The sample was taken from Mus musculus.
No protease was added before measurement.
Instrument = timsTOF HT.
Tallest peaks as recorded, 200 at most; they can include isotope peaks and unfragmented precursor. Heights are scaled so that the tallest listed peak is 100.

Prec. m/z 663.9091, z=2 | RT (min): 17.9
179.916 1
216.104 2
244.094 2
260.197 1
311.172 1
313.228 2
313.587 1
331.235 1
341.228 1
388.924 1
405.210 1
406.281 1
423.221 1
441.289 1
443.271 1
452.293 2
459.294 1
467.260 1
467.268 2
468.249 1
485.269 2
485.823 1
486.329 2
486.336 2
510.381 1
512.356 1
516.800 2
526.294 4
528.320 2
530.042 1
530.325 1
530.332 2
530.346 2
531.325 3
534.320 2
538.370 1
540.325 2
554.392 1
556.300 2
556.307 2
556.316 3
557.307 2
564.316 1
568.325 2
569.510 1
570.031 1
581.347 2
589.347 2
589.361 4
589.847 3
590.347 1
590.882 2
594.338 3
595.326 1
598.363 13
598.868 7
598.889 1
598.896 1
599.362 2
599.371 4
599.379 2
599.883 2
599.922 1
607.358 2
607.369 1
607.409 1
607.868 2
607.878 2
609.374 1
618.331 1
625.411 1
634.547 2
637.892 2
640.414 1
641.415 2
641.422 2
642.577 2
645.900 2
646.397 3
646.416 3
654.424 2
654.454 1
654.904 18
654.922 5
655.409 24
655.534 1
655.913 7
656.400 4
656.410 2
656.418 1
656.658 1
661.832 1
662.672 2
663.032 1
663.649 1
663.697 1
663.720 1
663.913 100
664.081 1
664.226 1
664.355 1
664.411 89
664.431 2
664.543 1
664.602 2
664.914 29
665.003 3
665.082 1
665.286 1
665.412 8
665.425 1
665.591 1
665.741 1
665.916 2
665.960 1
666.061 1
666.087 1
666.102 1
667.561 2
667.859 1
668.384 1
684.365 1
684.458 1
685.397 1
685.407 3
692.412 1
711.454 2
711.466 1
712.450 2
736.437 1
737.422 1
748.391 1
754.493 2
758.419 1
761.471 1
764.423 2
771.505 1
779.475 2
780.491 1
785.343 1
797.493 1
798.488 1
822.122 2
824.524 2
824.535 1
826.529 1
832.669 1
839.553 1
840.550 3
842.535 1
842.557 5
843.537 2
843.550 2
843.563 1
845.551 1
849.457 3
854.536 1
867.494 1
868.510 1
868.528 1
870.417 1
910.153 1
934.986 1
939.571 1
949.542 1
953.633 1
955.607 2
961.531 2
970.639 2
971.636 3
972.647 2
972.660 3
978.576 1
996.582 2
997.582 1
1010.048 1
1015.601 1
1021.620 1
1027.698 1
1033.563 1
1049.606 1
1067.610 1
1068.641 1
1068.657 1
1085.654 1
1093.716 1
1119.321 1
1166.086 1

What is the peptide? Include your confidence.
ENLKAKLAQAKL
Conf.: 99%
Also possible: n/a

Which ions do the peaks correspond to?
260.197 -> y(2), 331.235 -> y(3), 459.294 -> y(4), 530.332 -> y(5), 771.505 -> y(7), 842.535 -> y(8), 970.639 -> y(9), 485.823 -> y(9)(2+), 599.379 -> y(11)(2+), 244.094 -> b(2), 485.269 -> b(4), 556.307 -> b(5), 797.493 -> b(7), 868.528 -> b(8), 996.582 -> b(9), 1067.610 -> b(10), 534.320 -> b(10)(2+), 598.363 -> b(11)(2+), 754.493 -> y(7)-NH3, 953.633 -> y(9)-NH3, 590.882 -> y(11)-NH3(2+), 467.260 -> b(4)-H2O, 468.249 -> b(4)-NH3, 779.475 -> b(7)-H2O, 978.576 -> b(9)-H2O, 1049.606 -> b(10)-H2O, 589.361 -> b(11)-H2O(2+), 589.847 -> b(11)-NH3(2+), 654.904 -> parent-H2O(2+), 655.409 -> parent-NH3(2+), 663.913 -> parent(2+), 590.347 -> b(11)-NH3(2+) M+1, 598.868 -> b(11)(2+) M+1, 599.883 -> y(11)(2+) M+1, 655.913 -> parent-NH3(2+) M+1, 656.410 -> parent-NH3(2+) M+2, 656.418 -> parent-NH3(2+) M+2, 997.582 -> b(9) M+1

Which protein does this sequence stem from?
Isocitrate dehydrogenase [NADP] cytoplasmic (Idh1, O88844), residues 403 to 414.

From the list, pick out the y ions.
y2, y3, y4, y5, y7, y8, y9 and y11.